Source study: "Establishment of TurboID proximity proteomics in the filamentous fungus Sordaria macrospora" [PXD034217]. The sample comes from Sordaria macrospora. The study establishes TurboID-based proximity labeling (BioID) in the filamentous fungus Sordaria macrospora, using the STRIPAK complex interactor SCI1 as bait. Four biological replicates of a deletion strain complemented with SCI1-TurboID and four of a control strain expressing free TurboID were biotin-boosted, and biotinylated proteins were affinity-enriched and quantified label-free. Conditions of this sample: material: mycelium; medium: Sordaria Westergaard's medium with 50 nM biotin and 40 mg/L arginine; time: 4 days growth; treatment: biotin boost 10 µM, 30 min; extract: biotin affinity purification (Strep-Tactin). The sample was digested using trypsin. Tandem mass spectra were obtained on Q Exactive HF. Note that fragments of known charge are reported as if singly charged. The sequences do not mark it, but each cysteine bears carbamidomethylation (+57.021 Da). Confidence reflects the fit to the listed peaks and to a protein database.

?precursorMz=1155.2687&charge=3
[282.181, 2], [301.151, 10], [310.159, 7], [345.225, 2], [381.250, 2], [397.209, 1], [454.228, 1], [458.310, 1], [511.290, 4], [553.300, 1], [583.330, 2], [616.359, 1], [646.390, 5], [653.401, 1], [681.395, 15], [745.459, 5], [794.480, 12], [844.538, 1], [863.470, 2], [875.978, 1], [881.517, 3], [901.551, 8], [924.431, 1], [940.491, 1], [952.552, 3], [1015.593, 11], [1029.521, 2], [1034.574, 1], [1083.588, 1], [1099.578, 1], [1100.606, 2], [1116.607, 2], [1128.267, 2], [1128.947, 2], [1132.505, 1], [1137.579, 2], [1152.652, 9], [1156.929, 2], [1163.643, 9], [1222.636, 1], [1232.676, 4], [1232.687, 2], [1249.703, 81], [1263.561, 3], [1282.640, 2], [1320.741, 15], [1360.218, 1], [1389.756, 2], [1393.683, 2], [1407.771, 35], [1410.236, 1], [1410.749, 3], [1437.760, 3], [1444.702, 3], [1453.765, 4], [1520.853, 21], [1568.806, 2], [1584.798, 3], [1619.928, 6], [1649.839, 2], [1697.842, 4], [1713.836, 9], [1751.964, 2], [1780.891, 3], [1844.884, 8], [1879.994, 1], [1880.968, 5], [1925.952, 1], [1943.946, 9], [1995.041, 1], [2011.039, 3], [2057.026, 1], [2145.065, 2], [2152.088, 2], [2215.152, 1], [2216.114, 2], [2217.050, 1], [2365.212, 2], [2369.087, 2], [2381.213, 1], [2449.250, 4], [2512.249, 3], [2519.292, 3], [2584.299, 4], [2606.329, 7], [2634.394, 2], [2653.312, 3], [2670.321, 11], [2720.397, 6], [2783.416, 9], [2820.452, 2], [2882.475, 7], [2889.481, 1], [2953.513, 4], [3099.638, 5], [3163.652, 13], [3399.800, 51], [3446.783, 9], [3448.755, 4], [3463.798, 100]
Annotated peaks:
ion	m/z
y3 +AVR	345.225
y4 +L	458.310
y6 +ST	646.390
y7 +V	745.459
y8 +V	844.538
y9 +G	901.551
y10 +N	1015.593
y11 +H	1152.652
y12 +P	1249.703
y13 +A	1320.741
y14 +S	1407.771
y15 +I	1520.853
y16 +V	1619.928
y17(2+) +M	875.978
y18 +E	1879.994
y19 +M	2011.039
y20 +K(+226.08)	2365.212
y21 +M(+15.99)	2512.249
y23 +SA	2670.321
y24 +L	2783.416
y25 +V	2882.475
y26 +A	2953.513
y28 +PL	3163.652
b3 +KGD	301.151
b5 +PL	511.290
b7 +AV	681.395
b8 +L	794.480
b9 +S	881.517
b10 +A	952.552
b11 +M(+15.99)	1099.578
b12 +K(+226.08)	1453.765
b13 +M	1584.798
b14 +E	1713.836
b15 +M	1844.884
b16 +V	1943.946
b17 +I	2057.026
b21	2449.250
y12-NH3	1232.676
y12-H2O(2+)	616.359
y14-H2O	1389.756
y22-CH4SO	2519.292
y23-CH4SO	2606.329
y23-NH3	2653.312
b14-CH4SO	1649.839
b15-CH4SO	1780.891
b16-H2O	1925.952
b26-NH3(2+)	1444.702
a7	653.401
prec	3463.798
PLA internal	282.181
PLAV internal	381.250
DPLA internal	397.209
Top candidate: KGDPLAVLSAM(+15.99)K(+226.08)MEMVISAPHNGVVSTLAVR (prob. 0.55); else KGDPLAVLSAMK(+226.08)M(+15.99)EMVISAPHNGVVSTLAVR (prob. 0.30)
Same sequence; the site is what is uncertain.
From protein: Pyruvate carboxylase (SMACR_05967, A0A8S8ZUM7) | Residues: 1103-1133 | Species: Sordaria macrospora